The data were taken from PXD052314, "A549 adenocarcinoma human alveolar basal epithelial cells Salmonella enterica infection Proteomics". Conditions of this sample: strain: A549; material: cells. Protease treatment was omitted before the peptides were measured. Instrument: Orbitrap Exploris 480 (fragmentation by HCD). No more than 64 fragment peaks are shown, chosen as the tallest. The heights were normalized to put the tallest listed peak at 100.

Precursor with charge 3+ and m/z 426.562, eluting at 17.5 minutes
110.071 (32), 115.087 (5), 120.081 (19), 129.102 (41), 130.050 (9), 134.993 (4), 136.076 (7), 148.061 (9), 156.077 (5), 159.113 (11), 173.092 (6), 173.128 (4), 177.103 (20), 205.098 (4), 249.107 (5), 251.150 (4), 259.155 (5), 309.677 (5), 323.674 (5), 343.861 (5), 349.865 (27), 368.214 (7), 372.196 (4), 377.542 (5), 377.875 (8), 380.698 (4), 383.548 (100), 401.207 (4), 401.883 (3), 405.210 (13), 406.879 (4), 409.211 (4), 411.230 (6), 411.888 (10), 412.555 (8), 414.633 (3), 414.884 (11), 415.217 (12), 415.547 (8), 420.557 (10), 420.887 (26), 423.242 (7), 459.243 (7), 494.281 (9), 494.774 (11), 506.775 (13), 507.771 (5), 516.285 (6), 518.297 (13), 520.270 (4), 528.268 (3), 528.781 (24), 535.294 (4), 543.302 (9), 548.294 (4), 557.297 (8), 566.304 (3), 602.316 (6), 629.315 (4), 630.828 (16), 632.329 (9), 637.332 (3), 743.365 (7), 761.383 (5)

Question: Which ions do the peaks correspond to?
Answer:
- y1 +E, 148.061
- y2 +T, 249.107
- y3 +R, 405.210
- y4 +I, 518.297
- y5 +N, 632.329
- y6 +E, 761.383
- y7 2+ +R, 459.243
- b2 +GF, 205.098
- b4 2+ +RR, 259.155
- b5 2+ +E, 323.674
- b6 2+ +N, 380.698
- y1-H2O, 130.050
- y8-NH3 2+, 528.781
- y9-NH3 2+, 602.316
- b5-NH3, 629.315
- b6-NH3, 743.365
- b8-NH3 2+, 506.775
- b9-NH3 2+, 557.297
- a2, 177.103
- precursor-H2O 3+, 420.557
- precursor-NH3 3+, 420.887
- F immonium, 120.081

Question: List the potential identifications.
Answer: GFRRENIRTE - high, 99%

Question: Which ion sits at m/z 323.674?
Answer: m/z 323.674 is b5 2+: the first 5 residues (GFRRE), charge 2+.